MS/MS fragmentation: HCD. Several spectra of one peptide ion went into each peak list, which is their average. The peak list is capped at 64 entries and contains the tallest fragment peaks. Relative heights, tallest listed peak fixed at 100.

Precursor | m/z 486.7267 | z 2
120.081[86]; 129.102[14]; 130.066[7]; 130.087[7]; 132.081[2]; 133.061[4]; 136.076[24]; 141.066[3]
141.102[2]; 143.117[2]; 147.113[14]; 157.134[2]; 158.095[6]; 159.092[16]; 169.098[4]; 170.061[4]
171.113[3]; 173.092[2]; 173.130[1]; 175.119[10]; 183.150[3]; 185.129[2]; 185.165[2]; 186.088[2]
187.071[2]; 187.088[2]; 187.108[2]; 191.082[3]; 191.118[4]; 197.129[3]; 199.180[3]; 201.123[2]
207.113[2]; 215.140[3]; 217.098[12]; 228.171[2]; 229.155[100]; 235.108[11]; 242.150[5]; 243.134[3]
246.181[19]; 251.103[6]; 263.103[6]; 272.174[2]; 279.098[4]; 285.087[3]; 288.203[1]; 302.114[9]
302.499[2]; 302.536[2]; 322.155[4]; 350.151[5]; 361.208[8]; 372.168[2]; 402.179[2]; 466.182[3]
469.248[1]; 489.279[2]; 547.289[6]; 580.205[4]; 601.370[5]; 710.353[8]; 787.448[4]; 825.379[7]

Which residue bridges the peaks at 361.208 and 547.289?
Peak-to-peak difference 186.081; matches tryptophan (W), residue mass 186.079.

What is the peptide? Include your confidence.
{"FDYWDVK": 0.99}

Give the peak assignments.
229.155 [y2-17], 120.081 [immonium F], 136.076 [immonium Y], 246.181 [y2], 159.092 [immonium W], 147.113 [y1], 129.102 [y1-18], 235.108 [a2], 302.114 [int WD], 710.353 [y5], 361.208 [y3], 130.087 [y1-17], 825.379 [y6], 263.103 [b2], 547.289 [y4], 251.103 [int DY-28], 350.151 [int YW], 580.205 [int DYWD], 279.098 [int DY], 322.155 [int YW-28], 228.171 [y2-18]

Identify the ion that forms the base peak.
That's y2-17 at m/z 229.155, in other words the last 2 residues (VK), charge 1+ after loss of ammonia.

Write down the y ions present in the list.
y1, y2, y3, y4, y5 and y6.